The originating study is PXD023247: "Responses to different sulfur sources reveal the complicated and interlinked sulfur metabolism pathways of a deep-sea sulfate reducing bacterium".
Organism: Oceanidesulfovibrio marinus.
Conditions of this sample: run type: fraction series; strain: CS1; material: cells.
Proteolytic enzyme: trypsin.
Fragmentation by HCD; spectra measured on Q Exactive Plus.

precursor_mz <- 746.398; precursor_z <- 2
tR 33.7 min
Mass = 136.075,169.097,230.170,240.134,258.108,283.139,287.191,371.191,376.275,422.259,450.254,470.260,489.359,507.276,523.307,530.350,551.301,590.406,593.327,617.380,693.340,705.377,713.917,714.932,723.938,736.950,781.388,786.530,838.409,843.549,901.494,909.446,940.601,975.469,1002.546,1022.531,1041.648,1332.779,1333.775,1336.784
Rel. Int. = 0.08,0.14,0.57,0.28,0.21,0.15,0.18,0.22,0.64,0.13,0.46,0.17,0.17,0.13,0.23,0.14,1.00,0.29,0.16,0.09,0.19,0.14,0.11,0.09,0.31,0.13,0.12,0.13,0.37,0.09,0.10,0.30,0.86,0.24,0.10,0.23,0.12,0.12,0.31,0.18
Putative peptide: GAELVIAGGMGC[+57.0215]K[+229.1629] (prob. 99%)
Chemical formula: C60[13C]4H111N16[15N]O19S2
Calculated monoisotopic mass: 1490.7788 Da
Share of listed intensity explained: 31%
Backbone bonds with an ion: 8 of 12
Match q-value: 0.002
Protein: Iron-sulfur cluster carrier protein (DQK91_17290, A0A6P1ZEL3)
Location: 358-370
Protein's organism: Oceanidesulfovibrio marinus
Stretches of unproven order: G1-E3, G9-M10, G11-C12
Fragment annotation: 376.275 [y1], 593.327 [y3], 781.388 [y5], 838.409 [y6], 909.446 [y7], 1022.531 [y8], 258.108 [b3], 371.191 [b4], 470.260 [b5], 230.170 [intact tag]